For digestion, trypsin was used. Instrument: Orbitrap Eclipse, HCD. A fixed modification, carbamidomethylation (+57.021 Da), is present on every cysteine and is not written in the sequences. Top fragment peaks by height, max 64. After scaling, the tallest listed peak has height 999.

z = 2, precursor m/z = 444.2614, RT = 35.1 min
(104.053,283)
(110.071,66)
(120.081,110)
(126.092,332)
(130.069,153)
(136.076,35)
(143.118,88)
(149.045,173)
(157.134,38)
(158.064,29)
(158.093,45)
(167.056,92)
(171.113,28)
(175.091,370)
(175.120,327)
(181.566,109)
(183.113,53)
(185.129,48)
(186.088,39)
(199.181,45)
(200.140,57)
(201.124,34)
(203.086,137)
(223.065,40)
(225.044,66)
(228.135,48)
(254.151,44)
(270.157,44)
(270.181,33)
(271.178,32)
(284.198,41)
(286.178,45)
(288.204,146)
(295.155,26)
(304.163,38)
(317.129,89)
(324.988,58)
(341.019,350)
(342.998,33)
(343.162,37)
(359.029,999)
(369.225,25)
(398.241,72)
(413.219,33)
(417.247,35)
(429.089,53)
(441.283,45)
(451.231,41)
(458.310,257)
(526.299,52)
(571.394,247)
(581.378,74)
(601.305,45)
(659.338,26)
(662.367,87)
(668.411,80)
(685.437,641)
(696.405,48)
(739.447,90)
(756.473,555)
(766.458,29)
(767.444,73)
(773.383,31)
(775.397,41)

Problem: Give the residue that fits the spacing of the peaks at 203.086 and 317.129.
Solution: Gap: 114.043 | Match: asparagine (N) | Residue mass: 114.043

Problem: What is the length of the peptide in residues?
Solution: 7 residues in total.

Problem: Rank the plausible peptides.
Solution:
#1 MANLK[+42.0106]IR (confidence 0.99)

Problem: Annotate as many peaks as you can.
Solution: 175.120 = y1, 288.204 = y2, 458.310 = y3, 571.394 = y4, 685.437 = y5, 756.473 = y6, 203.086 = b2, 317.129 = b3, 158.093 = y1-NH3, 271.178 = y2-NH3, 441.283 = y3-NH3, 668.411 = y5-NH3, 739.447 = y6-NH3, 175.091 = a2, 186.088 = int. AN, 200.140 = int. NL-CO, 228.135 = int. NL, 284.198 = int. LK[+42.0106], 398.241 = int. NLK[+42.0106], 104.053 = immonium M, 126.092 = immonium K(ac)-NH3, 143.118 = immonium K(ac)

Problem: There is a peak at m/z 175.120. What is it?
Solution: What appears at m/z 175.120 is y1, namely the last residue (R), charge 1+.

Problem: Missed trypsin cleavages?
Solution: None were missed.

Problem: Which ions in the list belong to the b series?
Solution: b2 and b3.

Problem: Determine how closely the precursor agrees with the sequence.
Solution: Calc. m/z 444.2602, error +2.7 ppm.